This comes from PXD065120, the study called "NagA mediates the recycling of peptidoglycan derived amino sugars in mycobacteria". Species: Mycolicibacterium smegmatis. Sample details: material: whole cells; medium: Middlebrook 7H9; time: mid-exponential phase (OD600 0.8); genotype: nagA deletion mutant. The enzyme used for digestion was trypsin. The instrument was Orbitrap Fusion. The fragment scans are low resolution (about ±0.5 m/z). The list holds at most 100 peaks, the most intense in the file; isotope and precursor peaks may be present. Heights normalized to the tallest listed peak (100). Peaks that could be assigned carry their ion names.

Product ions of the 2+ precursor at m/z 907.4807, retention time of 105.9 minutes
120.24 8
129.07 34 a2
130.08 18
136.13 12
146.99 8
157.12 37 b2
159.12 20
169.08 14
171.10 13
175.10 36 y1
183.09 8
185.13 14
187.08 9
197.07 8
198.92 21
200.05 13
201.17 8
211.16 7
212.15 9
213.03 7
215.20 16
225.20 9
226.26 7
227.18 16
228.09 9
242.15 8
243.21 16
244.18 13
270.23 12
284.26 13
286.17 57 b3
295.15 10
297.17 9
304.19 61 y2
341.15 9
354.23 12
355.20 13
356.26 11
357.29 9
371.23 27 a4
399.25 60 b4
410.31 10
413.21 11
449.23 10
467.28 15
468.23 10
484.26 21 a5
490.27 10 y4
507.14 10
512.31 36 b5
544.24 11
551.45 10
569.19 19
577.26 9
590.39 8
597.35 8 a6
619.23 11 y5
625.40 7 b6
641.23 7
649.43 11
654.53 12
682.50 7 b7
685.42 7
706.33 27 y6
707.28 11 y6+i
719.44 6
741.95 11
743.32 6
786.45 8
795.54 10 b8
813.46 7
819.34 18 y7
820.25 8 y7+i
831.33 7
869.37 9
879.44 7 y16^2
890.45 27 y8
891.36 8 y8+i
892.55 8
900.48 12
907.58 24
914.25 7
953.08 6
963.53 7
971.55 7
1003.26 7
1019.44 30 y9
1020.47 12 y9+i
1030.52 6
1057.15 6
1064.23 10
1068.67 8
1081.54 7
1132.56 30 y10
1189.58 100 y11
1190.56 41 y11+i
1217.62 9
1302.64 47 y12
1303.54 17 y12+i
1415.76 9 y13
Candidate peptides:
* GVELLIGLEAISEADER | almost certain
Error: -0.0 ppm | Intensity explained: 53% | Bonds covered: 15 of 16 | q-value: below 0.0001 | Protein's organism: Mycolicibacterium smegmatis | Stretches of unproven order: A14-D15